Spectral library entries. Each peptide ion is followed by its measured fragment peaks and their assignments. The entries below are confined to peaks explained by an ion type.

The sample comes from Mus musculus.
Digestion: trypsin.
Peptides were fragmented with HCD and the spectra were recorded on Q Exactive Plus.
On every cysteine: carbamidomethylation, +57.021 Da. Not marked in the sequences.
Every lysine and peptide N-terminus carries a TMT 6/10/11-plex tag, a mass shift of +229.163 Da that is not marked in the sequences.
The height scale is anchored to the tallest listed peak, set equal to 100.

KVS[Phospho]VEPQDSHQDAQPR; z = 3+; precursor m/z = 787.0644
110.072 4 Imm-H
175.119 3 y1
226.119 2 internal-PQ
230.170 8 cleaved tag
255.145 4 y2-NH3
272.172 7 y2
294.218 3 b1++
343.751 3 b2++
378.262 14 b3-H3PO4++
400.229 2 y3
426.211 3 y7++
427.797 10 b4-H3PO4++
469.726 2 y8++
471.267 25 y4
492.318 33 b5-H3PO4++
540.851 3 b6-H3PO4++
541.305 18 b5++
586.293 5 y5
587.427 3 b1
604.876 3 b7-H3PO4++
639.794 17 y11++
662.387 9 b8-H3PO4++
695.304 2 y12-H2O++
705.899 2 b9-H3PO4++
706.402 3 b9-H3PO4++ 13C
711.377 3 b8++
714.352 8 y6
754.406 100 precursor-H3PO4+++
774.436 2 b10-H3PO4++
781.062 3 precursor-H2O+++
851.411 4 y7
854.583 2 b4-H3PO4
895.975 8 b12-H3PO4++
938.443 13 y8
983.629 9 b5-H3PO4
995.512 2 b14-H3PO4++
1081.609 2 b5
1278.583 20 y11
1323.759 2 b8-H3PO4
How sure: 99%

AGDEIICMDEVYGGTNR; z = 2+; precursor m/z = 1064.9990
102.055 9 Imm-E
112.087 8 Imm-R-NH3
136.076 19 Imm-Y
175.119 42 y1
230.170 100 cleaved tag
272.136 7 y2-NH3
273.213 15 a1
358.229 11 b2
473.258 78 b3
504.254 10 y5
574.306 7 a4
602.298 39 b4
650.285 8 y6-NH3
667.313 9 y6
687.389 12 a5
715.384 32 b5
766.382 14 y7
828.469 30 b6
895.427 44 y8
988.501 12 b7
1010.463 10 y9
1055.998 12 precursor-H2O++
1056.488 24 precursor-NH3++
1141.501 7 y10
1234.566 23 b9
1301.527 16 y11
1363.612 13 b10
1414.613 15 y12
1462.681 9 b11
1527.710 9 y13
1656.744 18 y14
How sure: 99%